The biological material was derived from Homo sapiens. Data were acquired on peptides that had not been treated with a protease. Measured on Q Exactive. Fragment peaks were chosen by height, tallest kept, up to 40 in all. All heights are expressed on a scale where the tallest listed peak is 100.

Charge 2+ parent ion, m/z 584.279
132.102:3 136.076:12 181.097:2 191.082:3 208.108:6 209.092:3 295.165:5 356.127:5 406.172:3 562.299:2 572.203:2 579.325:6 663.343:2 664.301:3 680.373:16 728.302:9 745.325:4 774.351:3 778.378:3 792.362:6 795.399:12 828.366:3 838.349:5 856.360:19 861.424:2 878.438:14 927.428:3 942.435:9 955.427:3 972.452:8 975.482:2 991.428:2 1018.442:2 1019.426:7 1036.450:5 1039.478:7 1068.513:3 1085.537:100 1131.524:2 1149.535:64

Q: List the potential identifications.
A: QPM[+15.9949]DTRQYL (almost certain, 99%)

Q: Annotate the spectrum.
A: 132.10 = y1; 295.17 = y2; 579.33 = y4; 680.37 = y5; 795.40 = y6; 942.44 = y7; 1039.48 = y8; 745.33 = b6; 1036.45 = b8; 562.30 = y4-NH3; 663.34 = y5-NH3; 778.38 = y6-NH3; 878.44 = y7-CH4SO; 208.11 = b2-H2O; 209.09 = b2-NH3; 356.13 = b3-NH3; 572.20 = b5-NH3; 728.30 = b6-NH3; 856.36 = b7-NH3; 972.45 = b8-CH4SO; 1018.44 = b8-H2O; 1019.43 = b8-NH3; 136.08 = immonium Y

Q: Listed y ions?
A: y1, y2, y4, y5, y6, y7 and y8.

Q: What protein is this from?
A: Trafficking protein particle complex subunit 13 (TRAPPC13, A5PLN9), residues 244 to 252.

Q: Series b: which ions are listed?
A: b6 and b8.

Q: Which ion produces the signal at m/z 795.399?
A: The annotation at m/z 795.399 is y6, which stands for the last 6 residues (DTRQYL), charge 1+.